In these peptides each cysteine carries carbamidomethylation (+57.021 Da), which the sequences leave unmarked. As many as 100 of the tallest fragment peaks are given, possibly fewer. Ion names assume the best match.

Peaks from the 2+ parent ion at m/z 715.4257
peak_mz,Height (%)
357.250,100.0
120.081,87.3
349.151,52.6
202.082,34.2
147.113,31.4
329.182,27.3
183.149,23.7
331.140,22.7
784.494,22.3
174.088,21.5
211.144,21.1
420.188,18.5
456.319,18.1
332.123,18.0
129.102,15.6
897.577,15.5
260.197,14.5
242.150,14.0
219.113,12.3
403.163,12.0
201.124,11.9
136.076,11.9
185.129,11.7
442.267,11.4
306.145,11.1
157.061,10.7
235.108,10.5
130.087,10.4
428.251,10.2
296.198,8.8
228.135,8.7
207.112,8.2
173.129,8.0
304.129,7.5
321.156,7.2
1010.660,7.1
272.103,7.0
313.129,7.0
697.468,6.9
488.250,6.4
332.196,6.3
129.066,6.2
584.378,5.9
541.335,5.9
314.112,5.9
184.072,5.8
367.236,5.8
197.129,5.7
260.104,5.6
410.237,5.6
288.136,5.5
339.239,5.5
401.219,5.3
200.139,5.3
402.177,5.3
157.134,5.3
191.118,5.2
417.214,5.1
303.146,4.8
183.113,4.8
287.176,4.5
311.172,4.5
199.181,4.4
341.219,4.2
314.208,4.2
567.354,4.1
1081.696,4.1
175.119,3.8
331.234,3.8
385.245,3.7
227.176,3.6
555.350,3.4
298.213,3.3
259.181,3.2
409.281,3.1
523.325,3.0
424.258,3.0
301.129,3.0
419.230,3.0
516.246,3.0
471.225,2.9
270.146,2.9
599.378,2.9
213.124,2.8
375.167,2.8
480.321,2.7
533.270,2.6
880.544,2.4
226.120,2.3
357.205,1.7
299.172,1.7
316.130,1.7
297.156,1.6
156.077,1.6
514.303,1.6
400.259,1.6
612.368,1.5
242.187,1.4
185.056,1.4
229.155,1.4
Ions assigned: y1+ (147.11); y2+ (260.20); y3+ (357.25); y4+ (456.32); y5+ (584.38); y6+ (697.47); y7+ (784.49); y8+ (897.58); y9+ (1010.66); y10+ (1081.70); b2+ (202.08); b3+ (349.15); b4+ (420.19); b5+ (533.27); y1-H2O+ (129.10); y1-NH3+ (130.09); y2-H2O+ (242.19); y3-H2O+ (339.24); y5-NH3+ (567.35); y8-NH3+ (880.54); b2-H2O+ (184.07); b2-NH3+ (185.06); b3-H2O+ (331.14); b3-NH3+ (332.12); b4-H2O+ (402.18); b4-NH3+ (403.16); b5-NH3+ (516.25); a2+ (174.09); a3+ (321.16); int(AL-CO) (157.13); int(LS-CO) (173.13); int(LS-H2O) (183.11); int(PL-CO) (183.15); int(AL) (185.13); int(FA-CO) (191.12); int(VP) (197.13); int(LL-CO) (199.18); int(QV-CO) (200.14); int(LS) (201.12); int(SF-CO) (207.11); int(PL) (211.14); int(FA) (219.11); int(LL) (227.18); int(QV) (228.14); int(SF) (235.11); int(LQ) (242.15); int(SFA-H2O) (288.14); int(LLS-H2O) (296.20); int(ALL) (298.21); int(SFA) (306.15); int(SLQ-H2O) (311.17); int(LLS) (314.21); int(SLQ) (329.18); int(FAL) (332.20); int(LQV) (341.22); int(ALLS) (385.25); int(SFAL) (419.23); int(SLQV) (428.25); int(LSLQ) (442.27); immonium F (120.08)
Top hit: NSFALLSLQVPLK [secure, 99%]
Mass error: +2.0 ppm; Intensity explained: 83%; Bonds covered: 11 of 12; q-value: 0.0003; Neutral mass: 1428.837 Da; Order not shown by the fragments: N1-S2

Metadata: The protease here was trypsin. How were the spectra acquired? On Q Exactive, using HCD.